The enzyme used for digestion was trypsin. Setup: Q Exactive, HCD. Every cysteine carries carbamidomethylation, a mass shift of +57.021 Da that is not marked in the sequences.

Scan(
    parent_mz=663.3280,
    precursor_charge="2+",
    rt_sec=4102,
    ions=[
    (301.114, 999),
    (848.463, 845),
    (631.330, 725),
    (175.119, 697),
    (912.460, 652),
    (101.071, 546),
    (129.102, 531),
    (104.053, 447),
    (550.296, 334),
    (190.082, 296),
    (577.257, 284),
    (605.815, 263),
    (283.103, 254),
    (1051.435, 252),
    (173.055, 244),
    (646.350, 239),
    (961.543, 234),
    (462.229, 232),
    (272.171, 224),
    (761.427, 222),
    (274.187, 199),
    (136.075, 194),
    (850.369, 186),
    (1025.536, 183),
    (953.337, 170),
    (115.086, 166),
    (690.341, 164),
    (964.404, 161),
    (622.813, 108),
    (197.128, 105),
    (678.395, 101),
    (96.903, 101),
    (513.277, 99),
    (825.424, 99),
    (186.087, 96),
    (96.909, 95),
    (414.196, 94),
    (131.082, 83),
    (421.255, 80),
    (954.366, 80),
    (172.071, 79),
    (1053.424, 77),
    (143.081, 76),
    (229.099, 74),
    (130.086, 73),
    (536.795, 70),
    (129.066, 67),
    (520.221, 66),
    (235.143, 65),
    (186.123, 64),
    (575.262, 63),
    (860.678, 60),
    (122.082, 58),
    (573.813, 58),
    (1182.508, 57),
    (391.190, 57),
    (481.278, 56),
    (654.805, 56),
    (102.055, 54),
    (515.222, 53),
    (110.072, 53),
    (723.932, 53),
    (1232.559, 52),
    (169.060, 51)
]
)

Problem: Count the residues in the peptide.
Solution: 11 residues long.

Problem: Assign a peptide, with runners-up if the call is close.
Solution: {"NGEISM[Oxidation]KEFVR": "99%"}

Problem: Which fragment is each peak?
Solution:
imm E 102.055
imm M 104.053
b2 172.071
y1 175.119
y2 274.187
b3-H2O 283.103
b3 301.114
b4 414.196
y3 421.255
y8-CH4SO 2+ 481.278
y8 2+ 513.277
y4 550.296
prec-CH4SO 2+ 631.330
prec-NH3 2+ 654.805
y5 678.395
y6-CH4SO 761.427
y6 825.424
y7-CH4SO 848.463
y7 912.460
y8-CH4SO 961.543
y8 1025.536

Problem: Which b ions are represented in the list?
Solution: b2, b3 and b4.

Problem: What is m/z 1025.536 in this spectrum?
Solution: m/z 1025.536: y8, the last 8 residues (ISMKEFVR), charge 1+.

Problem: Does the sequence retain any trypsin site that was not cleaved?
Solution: 1 in total, after K7.